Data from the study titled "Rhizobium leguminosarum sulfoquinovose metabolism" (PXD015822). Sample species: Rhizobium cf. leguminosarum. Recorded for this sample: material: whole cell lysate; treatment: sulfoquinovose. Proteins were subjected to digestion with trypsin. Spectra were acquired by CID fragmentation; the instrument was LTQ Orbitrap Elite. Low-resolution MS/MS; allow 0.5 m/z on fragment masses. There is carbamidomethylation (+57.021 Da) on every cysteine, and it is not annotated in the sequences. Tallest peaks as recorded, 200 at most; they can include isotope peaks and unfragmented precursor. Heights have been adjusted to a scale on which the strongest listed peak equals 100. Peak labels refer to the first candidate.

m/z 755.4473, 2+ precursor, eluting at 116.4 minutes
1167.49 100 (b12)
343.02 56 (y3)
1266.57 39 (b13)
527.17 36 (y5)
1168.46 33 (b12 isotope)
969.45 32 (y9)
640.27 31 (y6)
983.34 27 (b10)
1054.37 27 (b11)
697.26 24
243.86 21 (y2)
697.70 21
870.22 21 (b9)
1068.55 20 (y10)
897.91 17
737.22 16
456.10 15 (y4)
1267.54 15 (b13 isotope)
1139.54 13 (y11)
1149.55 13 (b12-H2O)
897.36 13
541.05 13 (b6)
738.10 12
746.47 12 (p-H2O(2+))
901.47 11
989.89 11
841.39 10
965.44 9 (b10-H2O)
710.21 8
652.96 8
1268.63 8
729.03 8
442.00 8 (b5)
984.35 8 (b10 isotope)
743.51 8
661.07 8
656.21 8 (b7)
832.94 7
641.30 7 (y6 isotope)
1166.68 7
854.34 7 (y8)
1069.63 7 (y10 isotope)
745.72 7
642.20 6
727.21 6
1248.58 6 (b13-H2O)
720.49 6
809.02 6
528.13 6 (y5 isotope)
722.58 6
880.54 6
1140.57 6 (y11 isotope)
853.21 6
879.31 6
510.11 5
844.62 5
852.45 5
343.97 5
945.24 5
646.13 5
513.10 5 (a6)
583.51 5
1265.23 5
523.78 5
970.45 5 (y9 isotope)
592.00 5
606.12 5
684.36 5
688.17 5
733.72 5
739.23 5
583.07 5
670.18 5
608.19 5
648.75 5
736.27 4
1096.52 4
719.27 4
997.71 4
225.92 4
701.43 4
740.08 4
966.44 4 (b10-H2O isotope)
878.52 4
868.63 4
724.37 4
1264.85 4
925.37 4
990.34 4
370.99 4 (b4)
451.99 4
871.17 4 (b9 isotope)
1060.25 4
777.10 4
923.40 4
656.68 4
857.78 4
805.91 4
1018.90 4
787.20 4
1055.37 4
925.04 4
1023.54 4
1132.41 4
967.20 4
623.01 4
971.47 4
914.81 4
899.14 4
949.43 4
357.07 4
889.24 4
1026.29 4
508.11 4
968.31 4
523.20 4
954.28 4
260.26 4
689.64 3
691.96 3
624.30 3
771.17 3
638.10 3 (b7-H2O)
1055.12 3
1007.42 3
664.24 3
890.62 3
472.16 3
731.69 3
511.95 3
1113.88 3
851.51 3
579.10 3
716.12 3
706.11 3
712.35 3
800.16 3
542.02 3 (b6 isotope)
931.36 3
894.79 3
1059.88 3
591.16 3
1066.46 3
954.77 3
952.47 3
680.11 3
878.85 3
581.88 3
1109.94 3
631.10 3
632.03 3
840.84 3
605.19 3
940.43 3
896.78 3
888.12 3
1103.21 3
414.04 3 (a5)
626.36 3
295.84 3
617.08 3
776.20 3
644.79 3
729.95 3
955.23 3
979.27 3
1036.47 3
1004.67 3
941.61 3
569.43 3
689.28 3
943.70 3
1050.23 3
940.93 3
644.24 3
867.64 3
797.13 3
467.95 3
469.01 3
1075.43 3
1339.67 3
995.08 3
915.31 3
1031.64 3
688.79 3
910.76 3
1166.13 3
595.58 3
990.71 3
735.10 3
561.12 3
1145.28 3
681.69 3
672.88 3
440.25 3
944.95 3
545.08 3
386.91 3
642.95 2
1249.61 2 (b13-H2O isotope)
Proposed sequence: GLAEAVDTLIAIVPK, very high, 99%
PTMs: none | Theoretical neutral mass: 1508.8814 Da | Precursor mass error: -0.9 ppm | Bonds covered: 9 of 14 | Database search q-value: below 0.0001